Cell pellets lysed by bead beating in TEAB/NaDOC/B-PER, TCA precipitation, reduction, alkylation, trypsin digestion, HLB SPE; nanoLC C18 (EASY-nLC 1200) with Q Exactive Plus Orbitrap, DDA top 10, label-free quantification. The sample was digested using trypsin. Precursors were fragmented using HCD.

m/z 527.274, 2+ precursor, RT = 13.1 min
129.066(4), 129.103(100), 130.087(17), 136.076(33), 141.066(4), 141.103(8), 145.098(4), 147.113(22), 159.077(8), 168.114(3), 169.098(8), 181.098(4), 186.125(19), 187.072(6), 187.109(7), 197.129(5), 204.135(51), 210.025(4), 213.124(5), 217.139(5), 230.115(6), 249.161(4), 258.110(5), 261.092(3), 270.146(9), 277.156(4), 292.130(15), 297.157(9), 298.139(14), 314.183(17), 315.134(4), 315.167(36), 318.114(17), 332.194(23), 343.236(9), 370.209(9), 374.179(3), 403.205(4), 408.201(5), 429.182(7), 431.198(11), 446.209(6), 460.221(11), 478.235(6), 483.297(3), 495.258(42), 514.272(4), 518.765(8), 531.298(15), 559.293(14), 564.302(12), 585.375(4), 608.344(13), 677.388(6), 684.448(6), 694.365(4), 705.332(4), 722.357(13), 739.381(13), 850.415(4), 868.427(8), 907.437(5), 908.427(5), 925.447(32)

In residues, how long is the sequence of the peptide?
9 residues long.

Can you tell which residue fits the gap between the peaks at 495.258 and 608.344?
Gap 113.086: leucine or isoleucine (L/I), residue mass 113.084.

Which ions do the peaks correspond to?
y1 = 147.113; y2 = 204.135; y3 = 332.194; y4 = 495.258; y5 = 608.344; y6 = 739.381; y7 = 868.427; y8 = 925.447; b2 = 186.125; b3 = 315.167; b4 = 446.209; b5 = 559.293; b6 = 722.357; b7 = 850.415; b8 = 907.437; y1-H2O = 129.103; y1-NH3 = 130.087; y2-NH3 = 187.109; y3-H2O = 314.183; y4-NH3 = 478.235; y8-NH3 = 908.427; b2-H2O = 168.114; b2-NH3 = 169.098; b3-H2O = 297.157; b3-NH3 = 298.139; b4-NH3 = 429.182; b6-NH3 = 705.332; a5 = 531.298; a6 = 694.365; precursor-NH3++ = 518.765; internal GE-CO = 159.077; internal GE = 187.072; internal IY-CO = 249.161; internal EM = 261.092; internal IY = 277.156; internal YQ = 292.130; internal GEM = 318.114; internal EMI = 374.179; internal GEMI = 431.198; Y immonium = 136.076

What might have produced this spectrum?
KGEMIYQGK
ID confidence: very high

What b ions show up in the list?
b2, b3, b4, b5, b6, b7 and b8.

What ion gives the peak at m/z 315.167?
The annotation at m/z 315.167 is b3, which stands for the first 3 residues (KGE), charge 1+.

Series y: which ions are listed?
y1, y2, y3, y4, y5, y6, y7 and y8.

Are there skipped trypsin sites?
1 left uncut: after K1.